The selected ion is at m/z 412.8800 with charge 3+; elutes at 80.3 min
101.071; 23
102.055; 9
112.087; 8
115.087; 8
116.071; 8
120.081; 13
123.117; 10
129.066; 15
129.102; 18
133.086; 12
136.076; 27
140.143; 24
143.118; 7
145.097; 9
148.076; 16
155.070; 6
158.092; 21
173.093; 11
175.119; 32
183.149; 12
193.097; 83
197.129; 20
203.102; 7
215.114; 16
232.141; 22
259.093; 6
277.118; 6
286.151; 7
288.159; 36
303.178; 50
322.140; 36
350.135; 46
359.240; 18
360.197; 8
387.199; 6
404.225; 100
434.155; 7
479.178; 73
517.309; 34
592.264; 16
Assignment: (cam)-YEELQITAGR - 70%
Observed mass: 1235.618 Da
Labelled peaks: 101.071 (imm Q), 102.055 (imm E), 112.087 (imm R-NH3), 129.066 (internal-AG), 136.076 (imm Y), 145.097 (internal-TA-CO), 158.092 (y1-NH3), 173.093 (internal-TA), 175.119 (y1), 193.097 (a1), 215.114 (y2-NH3), 232.141 (y2), 259.093 (internal-EE), 286.151 (y3-NH3), 303.178 (y3), 322.140 (a2), 350.135 (b2), 387.199 (y4-NH3), 404.225 (y4), 479.178 (b3), 517.309 (y5), 592.264 (b4)

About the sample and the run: Species of origin: Homo sapiens. The study evaluates tape stripping of the stratum corneum as a non-invasive way to profile the skin proteome in actinic keratosis. Tape strips from lesional and normal skin of five patients were analysed by label-free LC-MS/MS, each in two technical replicate injections. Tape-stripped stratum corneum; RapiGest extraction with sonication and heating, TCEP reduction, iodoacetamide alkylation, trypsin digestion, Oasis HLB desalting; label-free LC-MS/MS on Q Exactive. Experimental condition: material: skin stratum corneum (tape strip); clinical group: normal skin. Proteins were digested with trypsin. The mass spectrometer used was Q Exactive, with HCD as the fragmentation method.